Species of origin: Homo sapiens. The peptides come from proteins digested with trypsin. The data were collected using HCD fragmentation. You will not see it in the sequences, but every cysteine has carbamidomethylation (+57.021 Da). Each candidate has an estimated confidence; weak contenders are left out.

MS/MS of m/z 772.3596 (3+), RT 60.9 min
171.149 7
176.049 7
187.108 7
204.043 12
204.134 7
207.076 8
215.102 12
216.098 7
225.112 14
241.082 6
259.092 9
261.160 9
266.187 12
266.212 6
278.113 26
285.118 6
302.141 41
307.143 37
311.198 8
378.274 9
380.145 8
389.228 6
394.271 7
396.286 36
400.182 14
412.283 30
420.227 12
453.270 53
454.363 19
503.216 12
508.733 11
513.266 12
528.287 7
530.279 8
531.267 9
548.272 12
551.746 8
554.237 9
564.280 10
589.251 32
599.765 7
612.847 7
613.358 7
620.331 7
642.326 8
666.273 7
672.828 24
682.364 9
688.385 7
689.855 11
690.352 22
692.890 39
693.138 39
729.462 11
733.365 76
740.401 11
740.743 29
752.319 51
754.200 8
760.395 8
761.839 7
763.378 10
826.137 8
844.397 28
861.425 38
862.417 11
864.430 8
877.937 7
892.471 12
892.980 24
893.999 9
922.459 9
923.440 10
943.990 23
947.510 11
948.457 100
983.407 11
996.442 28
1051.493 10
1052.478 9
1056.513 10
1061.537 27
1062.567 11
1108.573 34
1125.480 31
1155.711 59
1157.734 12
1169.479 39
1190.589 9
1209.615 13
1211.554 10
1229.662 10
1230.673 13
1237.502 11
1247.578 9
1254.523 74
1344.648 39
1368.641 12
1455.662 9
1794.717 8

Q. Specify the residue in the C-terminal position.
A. Residue: lysine (K).

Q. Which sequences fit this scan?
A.
1. (carb)-CTQRYPFEELSQGQQLCK [99%]

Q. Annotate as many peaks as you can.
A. 948.46: y8, 733.37: y6, 1254.52: b9, 752.32: b5, 861.43: y7, 307.14: y2, 589.25: b4, 1125.48: b8, 844.40: y7-NH3, 996.44: b7, 1061.54: y9, 204.04: b1, 420.23: y3, 503.22: PFEE internal, 1237.50: b9-NH3, 1056.51: y17 2+, 531.27: y9 2+, 554.24: b8-H2O 2+, 1190.59: y10, 530.28: y4-H2O, 176.05: a1